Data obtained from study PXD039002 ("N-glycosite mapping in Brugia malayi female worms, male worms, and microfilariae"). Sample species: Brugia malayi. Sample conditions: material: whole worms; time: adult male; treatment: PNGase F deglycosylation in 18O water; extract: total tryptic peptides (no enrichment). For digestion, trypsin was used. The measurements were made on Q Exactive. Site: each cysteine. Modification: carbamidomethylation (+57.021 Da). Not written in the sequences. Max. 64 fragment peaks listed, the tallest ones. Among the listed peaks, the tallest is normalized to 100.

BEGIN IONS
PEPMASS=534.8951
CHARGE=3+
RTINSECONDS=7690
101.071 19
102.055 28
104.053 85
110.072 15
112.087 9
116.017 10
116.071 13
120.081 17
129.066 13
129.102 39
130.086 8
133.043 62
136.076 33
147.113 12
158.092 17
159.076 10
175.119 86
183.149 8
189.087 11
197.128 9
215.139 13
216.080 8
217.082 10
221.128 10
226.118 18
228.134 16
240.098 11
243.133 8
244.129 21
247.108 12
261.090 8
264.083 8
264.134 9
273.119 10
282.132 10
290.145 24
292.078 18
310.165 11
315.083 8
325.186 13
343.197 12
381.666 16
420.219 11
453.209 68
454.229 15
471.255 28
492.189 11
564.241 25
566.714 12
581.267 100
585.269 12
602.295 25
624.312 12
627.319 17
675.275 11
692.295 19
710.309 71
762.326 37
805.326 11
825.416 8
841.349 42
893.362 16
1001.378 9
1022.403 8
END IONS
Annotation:
| m/z | ion |
|---|---|
| 175.119 | y1 |
| 290.145 | y2 |
| 453.209 | y3 |
| 581.267 | y4 |
| 710.309 | y5 |
| 841.349 | y6 |
| 1001.378 | y7 |
| 566.714 | y8^2 |
| 244.129 | b2 |
| 343.197 | b3 |
| 471.255 | b4 |
| 602.295 | b5 |
| 762.326 | b6 |
| 381.666 | b6^2 |
| 893.362 | b7 |
| 1022.403 | b8 |
| 158.092 | y1-NH3 |
| 273.119 | y2-NH3 |
| 564.241 | y4-NH3 |
| 282.132 | y4-H2O^2 |
| 692.295 | y5-H2O |
| 492.189 | y7-H2O^2 |
| 226.118 | b2-H2O |
| 325.186 | b3-H2O |
| 454.229 | b4-NH3 |
| 585.269 | b5-NH3 |
| 228.134 | internal VQ |
| 261.090 | internal ME |
| 264.083 | internal MC-CO |
| 292.078 | internal MC |
| 101.071 | immonium Q |
| 102.055 | immonium E |
| 104.053 | immonium M |
| 112.087 | immonium R-NH3 |
| 133.043 | immonium C(cam) |
| 136.076 | immonium Y |
Likeliest peptide: DKVQMCMEQYDR
P(correct): 98%
Modifications: only the fixed ones
Molecular formula: C64H103N19O23S3
Calculated mass: 1601.6636 Da
Precursor mass error: -0.1 ppm
Cleavages seen: 10 of 11
Protein: Choline O-acetyltransferase (bma-cha-1, A0A0H5SEW5)
Taxon: Brugia malayi
Observed mass: 1601.663 Da